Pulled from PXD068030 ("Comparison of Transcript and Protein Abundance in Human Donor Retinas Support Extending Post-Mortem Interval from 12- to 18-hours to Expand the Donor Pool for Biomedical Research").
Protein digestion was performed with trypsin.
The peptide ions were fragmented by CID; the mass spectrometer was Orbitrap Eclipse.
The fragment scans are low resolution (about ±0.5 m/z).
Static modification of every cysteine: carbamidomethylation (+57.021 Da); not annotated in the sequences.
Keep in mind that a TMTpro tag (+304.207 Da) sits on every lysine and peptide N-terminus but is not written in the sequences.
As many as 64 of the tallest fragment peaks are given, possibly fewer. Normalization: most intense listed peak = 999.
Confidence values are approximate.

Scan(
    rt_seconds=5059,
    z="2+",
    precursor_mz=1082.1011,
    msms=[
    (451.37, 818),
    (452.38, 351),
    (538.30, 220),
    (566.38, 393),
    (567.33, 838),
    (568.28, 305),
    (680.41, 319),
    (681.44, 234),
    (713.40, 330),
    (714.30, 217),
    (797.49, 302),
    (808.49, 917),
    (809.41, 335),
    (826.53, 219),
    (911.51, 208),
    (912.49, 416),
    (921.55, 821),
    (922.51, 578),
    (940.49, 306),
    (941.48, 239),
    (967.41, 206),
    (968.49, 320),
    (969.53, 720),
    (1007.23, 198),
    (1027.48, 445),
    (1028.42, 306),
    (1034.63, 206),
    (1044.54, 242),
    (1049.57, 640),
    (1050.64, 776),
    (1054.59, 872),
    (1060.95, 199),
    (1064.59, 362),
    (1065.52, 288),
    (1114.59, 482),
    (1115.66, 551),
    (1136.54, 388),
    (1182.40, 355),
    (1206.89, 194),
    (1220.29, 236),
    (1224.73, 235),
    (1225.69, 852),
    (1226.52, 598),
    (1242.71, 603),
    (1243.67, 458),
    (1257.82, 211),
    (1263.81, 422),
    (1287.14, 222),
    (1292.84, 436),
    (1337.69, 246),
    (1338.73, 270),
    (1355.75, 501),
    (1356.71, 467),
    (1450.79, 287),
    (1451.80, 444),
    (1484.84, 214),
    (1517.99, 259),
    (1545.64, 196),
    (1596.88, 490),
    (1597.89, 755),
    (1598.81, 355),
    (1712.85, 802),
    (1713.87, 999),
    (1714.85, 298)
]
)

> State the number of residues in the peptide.
A total of 13 residues.

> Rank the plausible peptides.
{"FDLQIQSSNLFDK": "99%"}

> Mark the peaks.
451.37 is y1 +K, 566.38 is y2 +D, 713.40 is y3 +F, 826.53 is y4 +L, 940.49 is y5 +N, 1027.48 is y6 +S, 1114.59 is y7 +S, 1242.71 is y8 +Q, 1355.75 is y9 +I, 1596.88 is y11 +LQ, 567.33 is b2 +FD, 680.41 is b3 +L, 808.49 is b4 +Q, 921.55 is b5 +I, 1049.57 is b6 +Q, 1136.54 is b7 +S, 1337.69 is b9 +SN, 1450.79 is b10 +L, 1597.89 is b11 +F, 1712.85 is b12 +D, 1224.73 is y8-H2O, 1338.73 is y9-NH3, 568.28 is b2 iso1, 809.41 is b4 iso1, 922.51 is b5 iso1, 1028.42 is y6 iso1, 1243.67 is y8 iso1, 1356.71 is y9 iso1, 1598.81 is b11 iso1, 1713.87 is b12 iso1

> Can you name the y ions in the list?
y1, y2, y3, y4, y5, y6, y7, y8, y9 and y11.